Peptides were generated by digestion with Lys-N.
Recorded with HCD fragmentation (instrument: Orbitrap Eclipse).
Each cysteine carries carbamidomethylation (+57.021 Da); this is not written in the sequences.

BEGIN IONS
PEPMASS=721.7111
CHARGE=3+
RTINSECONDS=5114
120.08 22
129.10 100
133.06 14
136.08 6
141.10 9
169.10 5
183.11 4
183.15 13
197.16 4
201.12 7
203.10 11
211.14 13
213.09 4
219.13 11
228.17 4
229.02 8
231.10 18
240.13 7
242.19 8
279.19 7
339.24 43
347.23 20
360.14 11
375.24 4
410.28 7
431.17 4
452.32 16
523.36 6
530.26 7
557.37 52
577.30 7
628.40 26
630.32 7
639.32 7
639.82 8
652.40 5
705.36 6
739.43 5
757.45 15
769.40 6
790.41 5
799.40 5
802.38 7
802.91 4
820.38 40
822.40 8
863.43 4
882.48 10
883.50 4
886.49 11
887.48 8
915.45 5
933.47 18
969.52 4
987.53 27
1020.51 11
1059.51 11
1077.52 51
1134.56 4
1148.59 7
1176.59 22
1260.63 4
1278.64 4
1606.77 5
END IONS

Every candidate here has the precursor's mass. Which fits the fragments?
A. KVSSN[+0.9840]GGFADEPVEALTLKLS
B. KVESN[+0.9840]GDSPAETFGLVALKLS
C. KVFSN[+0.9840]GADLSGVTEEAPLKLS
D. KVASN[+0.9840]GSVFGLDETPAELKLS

Candidate C. Number of matched b and y ions: 3 for A, 3 for B, 19 for C and 6 for D.

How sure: 95%
Identified fragments: 219.13 y2, 347.23 y3, 557.37 y5, 279.19 y5^2, 628.40 y6, 757.45 y7, 886.49 y8, 987.53 y9, 228.17 b2, 375.24 b3, 577.30 b5, 705.36 b7, 820.38 b8, 933.47 b9, 1020.51 b10, 1077.52 b11, 1176.59 b12, 639.32 b13^2, 1606.77 b16, 201.12 y2-H2O, 739.43 y7-H2O, 969.52 y9-H2O, 211.14 b2-NH3, 802.38 b8-H2O, 915.45 b9-H2O, 1059.51 b11-H2O, 530.26 b11-H2O^2, 630.32 b13-H2O^2, 1148.59 a12, 141.10 int. AP-CO, 169.10 int. AP, 203.10 int. TE-CO, 213.09 int. TE-H2O, 231.10 int. TE, 242.19 int. LK, 339.24 int. PLK, 360.14 int. TEE, 410.28 int. APLK, 431.17 int. TEEA, 452.32 int. PLKL, 120.08 Imm-F, 639.82 b13^2 isotope